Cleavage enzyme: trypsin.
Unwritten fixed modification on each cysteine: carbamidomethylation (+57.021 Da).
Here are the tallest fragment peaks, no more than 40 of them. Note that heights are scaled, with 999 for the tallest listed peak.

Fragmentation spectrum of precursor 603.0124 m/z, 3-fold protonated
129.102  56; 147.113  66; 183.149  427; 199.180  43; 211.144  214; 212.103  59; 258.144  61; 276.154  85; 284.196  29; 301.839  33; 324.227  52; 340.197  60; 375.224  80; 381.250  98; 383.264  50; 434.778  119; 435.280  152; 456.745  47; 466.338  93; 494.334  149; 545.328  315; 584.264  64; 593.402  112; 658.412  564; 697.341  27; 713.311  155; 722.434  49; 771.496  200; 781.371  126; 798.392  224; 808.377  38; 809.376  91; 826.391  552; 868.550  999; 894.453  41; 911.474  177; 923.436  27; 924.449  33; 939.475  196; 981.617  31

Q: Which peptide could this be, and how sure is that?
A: PNKEDELLPILGLVEK, firm

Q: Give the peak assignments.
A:
- 129.10: y1-18
- 147.11: y1
- 183.15: int LP-28
- 211.14: int LP
- 212.10: b2
- 258.14: y2-18
- 276.15: y2
- 284.20: int ILG
- 324.23: int LLP
- 340.20: b3
- 375.22: y3
- 381.25: int PILG
- 383.26: int LGLV
- 434.78: y8^2+
- 494.33: int PILGL
- 545.33: y5
- 584.26: b5
- 593.40: int PILGLV
- 658.41: y6
- 713.31: b6
- 771.50: y7
- 808.38: b7-18
- 826.39: b7
- 868.55: y8
- 939.48: b8